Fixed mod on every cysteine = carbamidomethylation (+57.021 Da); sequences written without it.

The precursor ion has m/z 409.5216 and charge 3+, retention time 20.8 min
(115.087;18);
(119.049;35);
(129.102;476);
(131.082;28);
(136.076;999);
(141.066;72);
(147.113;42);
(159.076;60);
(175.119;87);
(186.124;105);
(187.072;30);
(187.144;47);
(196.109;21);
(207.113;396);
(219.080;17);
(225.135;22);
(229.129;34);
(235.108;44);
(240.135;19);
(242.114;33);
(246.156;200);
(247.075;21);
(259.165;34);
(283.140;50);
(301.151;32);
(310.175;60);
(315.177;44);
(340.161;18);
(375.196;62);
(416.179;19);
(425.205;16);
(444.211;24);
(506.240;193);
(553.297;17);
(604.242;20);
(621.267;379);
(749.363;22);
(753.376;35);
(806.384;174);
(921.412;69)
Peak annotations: y1 +R = 175.119 | y2 +A = 246.156 | y3 +E = 375.196 | y4 +M = 506.240 | y5 +D = 621.267 | y6 +K = 749.363 | y7 +G = 806.384 | y8 +D = 921.412 | b2 +AY = 235.108 | y2-NH3 = 229.129 | y5-NH3 = 604.242 | a2 = 207.113 | internal AD-CO = 159.076 | internal GK = 186.124 | internal AD = 187.072 | internal DM-CO = 219.080 | internal DM = 247.075 | internal DGK = 301.151 | internal DGKD = 416.179 | imm Y = 136.076
Shortlist: {"AYADGKDMEAR": "99%"}
PTMs: none
Precursor error: +2.6 ppm
Cleavages seen: 9 of 10
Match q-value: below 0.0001
Neutral mass: 1225.543 Da

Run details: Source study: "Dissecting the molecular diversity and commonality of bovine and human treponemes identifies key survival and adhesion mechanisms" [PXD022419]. Sample conditions: material: cell pellet. The enzyme used for digestion was trypsin. Data acquired on Q Exactive.